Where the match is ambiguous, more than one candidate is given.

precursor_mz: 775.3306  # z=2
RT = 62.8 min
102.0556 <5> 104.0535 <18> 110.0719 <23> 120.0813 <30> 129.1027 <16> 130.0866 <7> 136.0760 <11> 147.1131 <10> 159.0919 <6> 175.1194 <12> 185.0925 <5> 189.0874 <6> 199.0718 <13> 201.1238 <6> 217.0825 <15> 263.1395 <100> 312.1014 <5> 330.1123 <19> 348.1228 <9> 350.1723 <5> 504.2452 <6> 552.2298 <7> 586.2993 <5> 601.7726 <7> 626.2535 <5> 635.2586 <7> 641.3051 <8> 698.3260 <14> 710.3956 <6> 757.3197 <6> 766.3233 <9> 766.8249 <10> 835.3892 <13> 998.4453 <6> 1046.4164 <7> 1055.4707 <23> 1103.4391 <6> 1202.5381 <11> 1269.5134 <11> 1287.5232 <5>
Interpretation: ESMFGYHGHGPSPF, near certain, 99%
Modifications: none
Elemental formula: C71H92N18O20S
Mass error: +0.7 ppm
Bond coverage: 11 of 13
Taxon: Homo sapiens
Neutral mass: 1548.647 Da
Stretches of unproven order: E1-S2, P13-F14
Explained peaks: 102.0556 = a1, 104.0535 = M immonium, 110.0719 = H immonium, 120.0813 = F immonium, 136.0760 = Y immonium, 185.0925 = int PS, 189.0874 = a2, 199.0718 = b2-18, 217.0825 = b2, 263.1395 = y2, 330.1123 = b3-18, 348.1228 = b3, 350.1723 = y3, 504.2452 = y5, 601.7726 = y11^2, 635.2586 = b12-18^2, 641.3051 = y6, 698.3260 = y7, 766.3233 = parent-18^2, 766.8249 = parent-17^2, 835.3892 = y8, 998.4453 = y9, 1046.4164 = b9, 1055.4707 = y10, 1103.4391 = b10, 1202.5381 = y11, 1269.5134 = b12-18, 1287.5232 = b12

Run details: This sample is of Homo sapiens origin. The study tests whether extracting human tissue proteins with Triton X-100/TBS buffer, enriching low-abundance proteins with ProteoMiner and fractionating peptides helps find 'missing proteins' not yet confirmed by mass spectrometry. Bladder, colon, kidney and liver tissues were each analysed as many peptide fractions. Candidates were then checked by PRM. Sample details: material: bladder tissue; method: LC-MS/MS, Q Exactive HF. Fragmentation by HCD.